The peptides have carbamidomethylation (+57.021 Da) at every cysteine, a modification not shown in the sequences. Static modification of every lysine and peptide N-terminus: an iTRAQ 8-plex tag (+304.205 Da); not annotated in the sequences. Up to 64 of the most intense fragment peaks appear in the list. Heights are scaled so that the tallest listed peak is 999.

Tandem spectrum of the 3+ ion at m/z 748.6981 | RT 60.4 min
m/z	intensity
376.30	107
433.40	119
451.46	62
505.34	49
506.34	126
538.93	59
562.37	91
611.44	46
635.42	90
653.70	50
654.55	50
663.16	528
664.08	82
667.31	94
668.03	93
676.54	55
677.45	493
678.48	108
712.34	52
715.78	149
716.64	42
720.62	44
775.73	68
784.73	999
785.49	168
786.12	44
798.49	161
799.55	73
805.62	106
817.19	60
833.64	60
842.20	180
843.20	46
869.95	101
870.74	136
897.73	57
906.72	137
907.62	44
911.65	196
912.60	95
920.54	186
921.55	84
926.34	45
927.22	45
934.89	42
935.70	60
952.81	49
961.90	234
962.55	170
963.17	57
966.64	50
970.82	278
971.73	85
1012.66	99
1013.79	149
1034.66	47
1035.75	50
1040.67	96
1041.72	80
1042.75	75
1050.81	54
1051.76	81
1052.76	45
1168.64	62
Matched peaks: y3+ = 506.34, y4+ = 635.42, y5+ = 798.49, y6+ = 911.65, y7+ = 1040.67, y8+ = 1168.64, y9++ = 663.16, y10++ = 720.62, y12++ = 784.73, y13++ = 842.20, y14++ = 906.72, b1+ = 433.40, b2+ = 562.37, b3+ = 677.45, b6+ = 920.54, b7++ = 538.93, b9++ = 667.31, b12++ = 869.95, b14++ = 1035.75, y2-NH3+ = 376.30, b11++ or b5+ = 805.62, b3+ iso1 = 678.48, y5+ iso1 = 799.55, y6+ iso1 = 912.60, b6+ iso1 = 921.55, y7+ iso1 = 1041.72
Top candidate: QEDGADRQELYELW[+31.9898]R, fairly confident, 90%
Modified residues: dioxidation on W14
Elemental formula: C89[13C]7H146N27[15N]O34
Explained intensity: 59%
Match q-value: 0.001
Neutral mass: 2243.072 Da
Order not shown by the fragments: G4-A5, L13-W14

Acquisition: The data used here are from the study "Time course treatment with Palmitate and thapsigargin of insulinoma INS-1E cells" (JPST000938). Organism(s): Rattus rattus. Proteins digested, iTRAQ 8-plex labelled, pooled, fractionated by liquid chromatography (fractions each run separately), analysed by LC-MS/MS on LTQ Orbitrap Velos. Experimental condition: material: INS-1E insulinoma cells; strain: INS-1E. Protease used: trypsin. Fragmentation was carried out by CID, with LTQ Orbitrap Velos as the instrument. Fragment tolerance: 0.5 m/z.